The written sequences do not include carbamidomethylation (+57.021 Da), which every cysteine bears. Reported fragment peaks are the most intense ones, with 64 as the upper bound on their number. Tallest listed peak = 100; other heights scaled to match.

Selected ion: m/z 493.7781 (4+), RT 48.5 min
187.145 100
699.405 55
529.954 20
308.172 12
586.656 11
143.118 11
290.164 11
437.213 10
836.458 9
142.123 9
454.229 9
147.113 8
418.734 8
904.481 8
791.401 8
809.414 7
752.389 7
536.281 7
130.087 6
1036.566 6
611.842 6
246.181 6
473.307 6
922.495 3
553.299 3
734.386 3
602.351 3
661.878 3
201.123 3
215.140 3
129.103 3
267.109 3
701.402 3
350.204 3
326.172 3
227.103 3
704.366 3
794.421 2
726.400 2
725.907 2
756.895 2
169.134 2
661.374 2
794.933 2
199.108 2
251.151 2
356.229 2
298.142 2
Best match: TIGLHEVSVSLHPEVQVK, probability 0.99
Modifications: none; Precursor mass error: +2.2 ppm; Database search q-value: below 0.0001; Protein: Large ribosomal subunit protein bL9 (rplI, Q57ER5); Taxon: Brucella abortus; Residues the ladder does not order: T1-I2, G3-L4, S8-V9, S10-L11, V15-Q16
Matched peaks:
y(1)+	147.11
y(2)+	246.18
y(4)+	473.31
y(5)+	602.35
y(6)+	699.41
y(6)++	350.20
y(7)+	836.46
y(7)++	418.73
y(9)+	1036.57
y(11)++	611.84
y(12)++	661.37
y(13)++	725.91
y(14)++	794.42
y(14)+++	529.95
y(16)+++	586.66
b(2)+	215.14
b(6)++	326.17
y(1)-H2O+	129.10
y(1)-NH3+	130.09
y(3)-H2O+	356.23
b(17)-H2O++	904.48
a(2)+	187.15
internal PE-CO	199.11
internal SL	201.12
internal PE	227.10
internal LH	251.15
internal HE	267.11
internal GLH	308.17
internal GLHE	437.21
internal PEVQ	454.23
internal PEVQV	553.30
y(12)++ isotope	661.88

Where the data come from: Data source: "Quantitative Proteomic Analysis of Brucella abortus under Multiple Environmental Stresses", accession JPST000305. The sample was prepared from Brucella abortus. Conditions of this sample: strain: 104-M; material: cells. Enzyme used for proteolysis: trypsin. What were the spectra measured on? Q Exactive.